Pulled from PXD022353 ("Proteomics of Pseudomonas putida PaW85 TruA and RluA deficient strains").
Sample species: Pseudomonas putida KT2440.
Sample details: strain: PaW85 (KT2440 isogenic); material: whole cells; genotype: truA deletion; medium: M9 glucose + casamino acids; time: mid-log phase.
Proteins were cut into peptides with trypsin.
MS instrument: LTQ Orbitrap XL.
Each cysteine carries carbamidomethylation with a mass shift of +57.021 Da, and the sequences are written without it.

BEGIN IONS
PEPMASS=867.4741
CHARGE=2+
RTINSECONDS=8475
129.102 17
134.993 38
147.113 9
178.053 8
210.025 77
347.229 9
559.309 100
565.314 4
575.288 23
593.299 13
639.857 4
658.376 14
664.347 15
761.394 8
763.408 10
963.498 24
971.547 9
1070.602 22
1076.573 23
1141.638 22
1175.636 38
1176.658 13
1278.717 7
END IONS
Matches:
#1 LVNEHAVEAIVPDSIK (prob. 99%)
Modifications: none
Molecular formula: C77H128N20O25
Monoisotopic mass: 1732.9359 Da
Mass error: -1.3 ppm
Bond coverage: 10 of 15
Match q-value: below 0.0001
Protein match: MAE-28990/MAE-18760-like HEPN domain-containing protein (PP_5620, A0A140FWH2)
What each peak is:
| m/z | ion |
|---|---|
| 129.10 | y(1)-H2O |
| 147.11 | y(1) |
| 347.23 | y(3) |
| 559.31 | y(5) |
| 575.29 | b(5)-H2O |
| 593.30 | b(5) |
| 639.86 | y(12)++ |
| 658.38 | y(6) |
| 664.35 | b(6) |
| 761.39 | y(14)++ |
| 763.41 | b(7) |
| 963.50 | b(9) |
| 971.55 | y(9) |
| 1070.60 | y(10) |
| 1076.57 | b(10) |
| 1141.64 | y(11) |
| 1175.64 | b(11) |
| 1278.72 | y(12) |